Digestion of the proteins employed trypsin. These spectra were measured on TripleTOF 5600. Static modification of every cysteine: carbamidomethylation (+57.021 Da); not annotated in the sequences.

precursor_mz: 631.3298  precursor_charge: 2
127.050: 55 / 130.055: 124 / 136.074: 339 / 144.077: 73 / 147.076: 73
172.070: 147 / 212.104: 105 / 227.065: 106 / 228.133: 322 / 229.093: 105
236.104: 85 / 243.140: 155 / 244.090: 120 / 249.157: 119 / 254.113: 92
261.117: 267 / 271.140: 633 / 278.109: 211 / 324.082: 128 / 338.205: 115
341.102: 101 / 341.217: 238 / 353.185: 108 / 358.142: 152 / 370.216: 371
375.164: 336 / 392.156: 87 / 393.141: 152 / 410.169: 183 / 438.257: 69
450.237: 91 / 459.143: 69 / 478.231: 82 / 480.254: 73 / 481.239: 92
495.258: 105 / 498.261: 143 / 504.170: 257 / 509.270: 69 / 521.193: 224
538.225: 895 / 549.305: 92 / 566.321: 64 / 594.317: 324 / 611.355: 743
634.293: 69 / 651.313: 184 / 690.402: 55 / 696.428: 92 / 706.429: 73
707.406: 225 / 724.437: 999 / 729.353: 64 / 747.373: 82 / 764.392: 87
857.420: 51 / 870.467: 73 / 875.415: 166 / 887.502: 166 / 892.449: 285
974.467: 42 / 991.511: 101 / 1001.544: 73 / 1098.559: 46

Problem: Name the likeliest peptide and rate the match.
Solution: NGVVQLIYNNQ, probability 0.99

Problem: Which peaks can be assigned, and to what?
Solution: 724.437 b7, 538.225 y4, 611.355 b6, 271.140 b3, 136.074 imm Y, 375.164 y3, 594.317 b6-NH3, 228.133 VQ internal, 892.449 y7, 261.117 y2, 341.217 VQL internal, 707.406 b7-NH3, 521.193 y4-NH3, 651.313 y5, 887.502 b8, 875.415 y7-NH3, 243.140 a3, 358.142 y3-NH3, 172.070 b2, 498.261 b5, 244.090 y2-NH3, 353.185 b4-NH3, 229.093 NN internal, 991.511 y8, 481.239 b5-NH3, 254.113 b3-NH3, 392.156 YNN internal, 764.392 y6, 747.373 y6-NH3, 480.254 b5-H2O, 144.077 a2, 147.076 y1, 706.429 b7-H2O, 870.467 b8-NH3, 1001.544 b9, 634.293 y5-NH3, 1098.559 b10-NH3

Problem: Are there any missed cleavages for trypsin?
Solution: Zero missed sites.

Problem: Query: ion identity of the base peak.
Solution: Ion b7 is the peak at m/z 724.437: the first 7 residues (NGVVQLI), charge 1+.

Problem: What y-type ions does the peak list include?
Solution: y1, y2, y3, y4, y5, y6, y7 and y8.